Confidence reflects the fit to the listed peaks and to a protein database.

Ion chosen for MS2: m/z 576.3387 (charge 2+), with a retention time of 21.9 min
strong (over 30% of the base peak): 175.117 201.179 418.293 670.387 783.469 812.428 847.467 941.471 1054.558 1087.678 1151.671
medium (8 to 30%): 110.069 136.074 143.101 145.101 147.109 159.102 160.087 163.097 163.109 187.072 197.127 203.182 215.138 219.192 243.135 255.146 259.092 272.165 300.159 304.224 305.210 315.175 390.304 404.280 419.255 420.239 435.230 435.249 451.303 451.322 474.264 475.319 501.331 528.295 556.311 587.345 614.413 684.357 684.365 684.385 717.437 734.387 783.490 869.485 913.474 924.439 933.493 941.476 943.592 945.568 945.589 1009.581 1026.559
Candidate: [+304.2054]-IM[+15.9949]LVAER (confidence 90%)
Modified residues: an iTRAQ 8-plex tag on the N-terminus and oxidation on M2 | Calculated monoisotopic mass: 1150.6687 Da | Mass error: -5.1 ppm | Matched intensity: 20% | Bond coverage: 4 of 6 | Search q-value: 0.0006 | Protein: tRNA-splicing ligase RtcB (rtcB, A0A097QWH5) | Position in protein: 141-147 | Species: Thermococcus eurythermalis
Ions assigned: 175.12 -> y1 | 305.21 -> intact tag | 418.29 -> b1 | 474.26 -> y4 | 501.33 -> b2-CH4SO | 587.35 -> y5 | 614.41 -> b3-CH4SO | 670.39 -> y6-CH4SO | 734.39 -> y6 | 1151.67 -> precursor

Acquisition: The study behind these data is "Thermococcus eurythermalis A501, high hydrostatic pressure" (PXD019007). The origin of the sample is Thermococcus eurythermalis. Conditions of this sample: strain: A501; material: cells; medium: Thermococcales rich medium; genome: CP008887-CP008888. For digestion, trypsin was used. Instrument = TripleTOF 5600.